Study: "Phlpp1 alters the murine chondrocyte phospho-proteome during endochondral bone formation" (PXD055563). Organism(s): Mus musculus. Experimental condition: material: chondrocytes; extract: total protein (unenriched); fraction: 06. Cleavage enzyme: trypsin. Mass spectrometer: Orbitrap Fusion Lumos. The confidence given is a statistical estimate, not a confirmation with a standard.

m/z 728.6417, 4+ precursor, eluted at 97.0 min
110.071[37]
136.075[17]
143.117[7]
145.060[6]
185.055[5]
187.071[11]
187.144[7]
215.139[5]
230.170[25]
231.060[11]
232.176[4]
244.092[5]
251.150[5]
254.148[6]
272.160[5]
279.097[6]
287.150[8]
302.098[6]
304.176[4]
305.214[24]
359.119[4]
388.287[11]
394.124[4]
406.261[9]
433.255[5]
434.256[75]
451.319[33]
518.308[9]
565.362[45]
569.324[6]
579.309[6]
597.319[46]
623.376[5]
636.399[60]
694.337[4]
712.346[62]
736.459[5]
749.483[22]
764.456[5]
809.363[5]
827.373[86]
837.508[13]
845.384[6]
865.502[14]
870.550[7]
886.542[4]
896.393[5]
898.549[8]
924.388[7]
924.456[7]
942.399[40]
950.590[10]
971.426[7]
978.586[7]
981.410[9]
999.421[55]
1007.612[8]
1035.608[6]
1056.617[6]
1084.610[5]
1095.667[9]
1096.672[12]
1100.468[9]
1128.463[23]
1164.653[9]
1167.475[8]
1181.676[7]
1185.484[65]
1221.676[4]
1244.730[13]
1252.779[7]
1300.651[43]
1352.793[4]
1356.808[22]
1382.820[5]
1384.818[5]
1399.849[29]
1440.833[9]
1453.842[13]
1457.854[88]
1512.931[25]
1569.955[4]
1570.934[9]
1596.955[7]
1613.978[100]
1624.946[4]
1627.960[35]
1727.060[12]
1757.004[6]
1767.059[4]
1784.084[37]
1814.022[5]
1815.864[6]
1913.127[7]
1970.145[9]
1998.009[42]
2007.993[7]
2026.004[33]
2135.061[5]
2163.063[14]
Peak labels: y1 +K[+304.2071] = 451.319, y2 +N = 565.362, y3 +A = 636.399, y4 +L = 749.483, y5 +H = 886.542, y7 +PL = 1096.672, y8 +R = 1252.779, y9 +F = 1399.849, y10 +I = 1512.931, y11 +T = 1613.978, y12 +I = 1727.060, y13 +G = 1784.084, y14 +E = 1913.127, y15 +G = 1970.145, b1 +[+304.2071]-E = 434.256, b2 +Y = 597.319, b3 +D = 712.346, b4 +D = 827.373, b5 +N[+0.9840] = 942.399, b6 +G = 999.421, b7 +E = 1128.463, b8 +G = 1185.484, b13 = 1815.864, b15 +PL = 2026.004, b16 +H = 2163.063, y9-17 = 1382.820, y11-17 = 1596.955, y13-17 = 1767.059, b2-18 = 579.309, b3-18 = 694.337, b4-18 = 809.363, b5-18 = 924.388, b6-18 = 981.410, b8-18 = 1167.475, b15-18 = 2007.993, a1 = 406.261, a2 = 569.324, a6 = 971.426, a7 = 1100.468, a15 = 1998.009, a16 = 2135.061, int GE = 187.071, int IT-28 = 187.144, int IT = 215.139, int DD = 231.060, int GEG = 244.092, int LH = 251.150, int GIT-18 = 254.148, int GIT = 272.160, int YD = 279.097, int N[+0.9840]GE = 302.098, int FR = 304.176, int N[+0.9840]GEG = 359.119, int YDD = 394.124, int TIFR = 518.308, H immonium = 110.071, Y immonium = 136.075, cleaved tag = 305.214
Candidates, best first:
  [+304.2071]-EYDDN[+0.9840]GEGITIFRPLHLANK[+304.2071], 0.99
Modifications: a TMTpro tag on the N-terminus, deamidation on N5 and a TMTpro tag on K20
Error: +0.1 ppm
Explained intensity: 72%
Backbone bonds with an ion: 18 of 19
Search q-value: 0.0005
Species: Mus musculus
Order not shown by the fragments: P14-L15